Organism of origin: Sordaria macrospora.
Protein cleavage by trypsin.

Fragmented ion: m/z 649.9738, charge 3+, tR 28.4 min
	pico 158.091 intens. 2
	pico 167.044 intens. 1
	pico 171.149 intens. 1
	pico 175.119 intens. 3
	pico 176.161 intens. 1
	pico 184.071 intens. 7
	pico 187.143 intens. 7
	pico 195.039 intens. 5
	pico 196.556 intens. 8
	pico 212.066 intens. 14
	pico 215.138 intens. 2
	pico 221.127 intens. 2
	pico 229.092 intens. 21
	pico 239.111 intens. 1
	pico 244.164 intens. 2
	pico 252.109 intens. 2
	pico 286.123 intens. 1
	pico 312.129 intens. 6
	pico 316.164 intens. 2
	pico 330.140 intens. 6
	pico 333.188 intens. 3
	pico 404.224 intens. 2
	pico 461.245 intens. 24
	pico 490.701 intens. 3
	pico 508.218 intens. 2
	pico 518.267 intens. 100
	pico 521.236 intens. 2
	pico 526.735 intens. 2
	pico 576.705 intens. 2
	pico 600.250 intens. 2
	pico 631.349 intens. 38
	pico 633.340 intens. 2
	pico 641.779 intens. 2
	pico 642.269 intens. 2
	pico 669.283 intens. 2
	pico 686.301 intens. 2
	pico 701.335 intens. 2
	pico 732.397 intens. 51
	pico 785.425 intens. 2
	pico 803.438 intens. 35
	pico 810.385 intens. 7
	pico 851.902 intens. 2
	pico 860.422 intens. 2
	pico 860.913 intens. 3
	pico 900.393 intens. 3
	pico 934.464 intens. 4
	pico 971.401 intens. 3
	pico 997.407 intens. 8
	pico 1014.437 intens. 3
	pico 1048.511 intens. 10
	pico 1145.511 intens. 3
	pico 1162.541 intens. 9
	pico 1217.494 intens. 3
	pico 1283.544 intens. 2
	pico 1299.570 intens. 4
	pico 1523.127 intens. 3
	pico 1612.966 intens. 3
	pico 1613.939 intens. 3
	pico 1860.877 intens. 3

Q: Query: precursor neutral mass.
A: 1946.900 Da. Working: subtract the proton mass 1.00728 from the m/z, then multiply by 3.

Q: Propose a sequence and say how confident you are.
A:
1. NNTFATHNNMATLGGATGR (almost certain, 99%)

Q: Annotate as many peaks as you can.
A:
ion	m/z
y1-NH3	158.091
y1	175.119
int. TL-CO	187.143
b2-NH3	212.066
int. TL	215.138
b2	229.092
int. TH	239.111
int. HN	252.109
b3-H2O	312.129
y3-NH3	316.164
b3	330.140
y3	333.188
y4	404.224
y5	461.245
y6	518.267
b11-NH3 2+	600.250
y7	631.349
y8	732.397
y9-H2O	785.425
y9	803.438
y17-NH3 2+	851.902
y17 2+	860.422
b8	900.393
y10	934.464
b9-NH3	997.407
b9	1014.437
y11	1048.511

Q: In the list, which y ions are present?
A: y1, y3, y4, y5, y6, y7, y8, y9, y10, y11 and y17.

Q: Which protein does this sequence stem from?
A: Replication protein A subunit (SMACR_03113, A0A8S9A2D6), residues 412 to 430.

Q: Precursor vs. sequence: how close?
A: Calculation gives m/z 649.9745, hence an error of -1.1 ppm.